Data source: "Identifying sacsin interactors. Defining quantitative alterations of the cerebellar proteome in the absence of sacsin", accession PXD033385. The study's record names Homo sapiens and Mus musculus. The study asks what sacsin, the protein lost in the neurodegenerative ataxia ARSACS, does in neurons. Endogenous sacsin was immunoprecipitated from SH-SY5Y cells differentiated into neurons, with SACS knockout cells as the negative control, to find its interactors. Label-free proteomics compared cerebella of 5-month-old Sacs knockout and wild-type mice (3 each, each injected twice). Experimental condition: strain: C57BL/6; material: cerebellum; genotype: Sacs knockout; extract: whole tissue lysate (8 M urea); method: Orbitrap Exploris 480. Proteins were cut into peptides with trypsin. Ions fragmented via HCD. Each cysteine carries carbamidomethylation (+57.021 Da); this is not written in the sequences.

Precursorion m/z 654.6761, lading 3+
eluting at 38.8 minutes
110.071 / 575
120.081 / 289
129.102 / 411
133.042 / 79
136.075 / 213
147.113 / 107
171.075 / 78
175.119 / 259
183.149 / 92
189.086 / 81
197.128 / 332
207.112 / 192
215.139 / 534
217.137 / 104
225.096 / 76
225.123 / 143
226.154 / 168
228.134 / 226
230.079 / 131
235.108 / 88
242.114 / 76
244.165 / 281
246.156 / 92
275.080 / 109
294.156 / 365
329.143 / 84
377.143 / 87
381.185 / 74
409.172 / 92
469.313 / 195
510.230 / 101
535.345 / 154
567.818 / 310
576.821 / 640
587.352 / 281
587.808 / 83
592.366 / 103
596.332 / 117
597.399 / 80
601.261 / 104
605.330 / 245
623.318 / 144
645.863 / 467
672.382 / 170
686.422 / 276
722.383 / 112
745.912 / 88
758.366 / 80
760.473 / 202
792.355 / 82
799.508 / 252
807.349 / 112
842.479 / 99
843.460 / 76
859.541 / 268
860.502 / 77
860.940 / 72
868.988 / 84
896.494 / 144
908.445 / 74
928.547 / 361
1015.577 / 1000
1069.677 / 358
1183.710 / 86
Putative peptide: ELDNFCNPIVYKPKPK
Conf.: very high, 99%
Lower-ranked matches: n/a
Modifications: only the fixed ones | Intensity explained: 32% | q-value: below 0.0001 | Source protein: Heat shock 70 kDa protein 4L (Hspa4l, P48722) | Location: 777-792 | Taxon: Mus musculus | Measured neutral mass: 1961.006 Da | Residues whose order the peaks leave open: E1-N4, P8-I9, Y11-K12, P13-K14
Peak annotations: 120.081 [imm F]; 129.102 [y1-H2O]; 133.042 [imm C(cam)]; 136.075 [imm Y]; 147.113 [y1]; 215.139 [a2]; 225.123 [b2-H2O]; 226.154 [y2-H2O]; 244.165 [y2]; 377.143 [int DNF]; 469.313 [y4]; 535.345 [y9²⁺]; 592.366 [y10²⁺]; 601.261 [b5-H2O]; 672.382 [y11²⁺]; 745.912 [y12²⁺]; 760.473 [y6]; 859.541 [y7]; 1069.677 [y9]; 1183.710 [y10]